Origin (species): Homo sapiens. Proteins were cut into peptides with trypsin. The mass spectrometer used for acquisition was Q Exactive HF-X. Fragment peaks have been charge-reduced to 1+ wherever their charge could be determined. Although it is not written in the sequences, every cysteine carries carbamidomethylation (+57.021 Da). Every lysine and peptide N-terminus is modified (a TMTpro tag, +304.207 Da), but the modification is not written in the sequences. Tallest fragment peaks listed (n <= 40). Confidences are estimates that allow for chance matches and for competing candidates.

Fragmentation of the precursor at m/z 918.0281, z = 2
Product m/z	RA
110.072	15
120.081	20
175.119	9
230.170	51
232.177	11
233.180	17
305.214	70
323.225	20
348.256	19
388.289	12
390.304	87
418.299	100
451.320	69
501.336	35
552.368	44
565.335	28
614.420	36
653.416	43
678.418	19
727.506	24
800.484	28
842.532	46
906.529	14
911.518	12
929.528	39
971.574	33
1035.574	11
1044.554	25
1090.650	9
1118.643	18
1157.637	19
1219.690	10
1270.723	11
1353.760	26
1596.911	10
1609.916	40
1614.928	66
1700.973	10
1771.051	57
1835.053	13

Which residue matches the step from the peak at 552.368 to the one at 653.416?
Taking the difference yields 101.048, in agreement with threonine (T), residue mass 101.048.

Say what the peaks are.
451.320: y(1)+, 552.368: y(2)+, 653.416: y(3)+, 800.484: y(4)+, 929.528: y(5)+, 1044.554: y(6)+, 1157.637: y(7)+, 1270.723: y(8)+, 418.299: b(1)+, 565.335: b(2)+, 678.418: b(3)+, 906.529: b(5)+, 1035.574: b(6)+, 911.518: y(5)-H2O+, 1353.760: y(9)-CH4SO+, 501.336: b(2)-CH4SO+, 614.420: b(3)-CH4SO+, 727.506: b(4)-CH4SO+, 842.532: b(5)-CH4SO+, 971.574: b(6)-CH4SO+, 1118.643: b(7)-CH4SO+, 1219.690: b(8)-CH4SO+, 390.304: a(1)+, 1835.053: prec+, 120.081: imm. F, 305.214: intact tag

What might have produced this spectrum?
IM(+15.99)LLDEFTTK
Match probability: 99%

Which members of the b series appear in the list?
b1, b2, b3, b5 and b6.

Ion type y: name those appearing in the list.
y1, y2, y3, y4, y5, y6, y7 and y8.

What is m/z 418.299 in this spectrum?
Ion b(1)+ is the peak at m/z 418.299: the first residue (I), charge 1+.

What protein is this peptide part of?
Syntaxin-binding protein 3 (STXBP3, O00186), residues 34 to 43.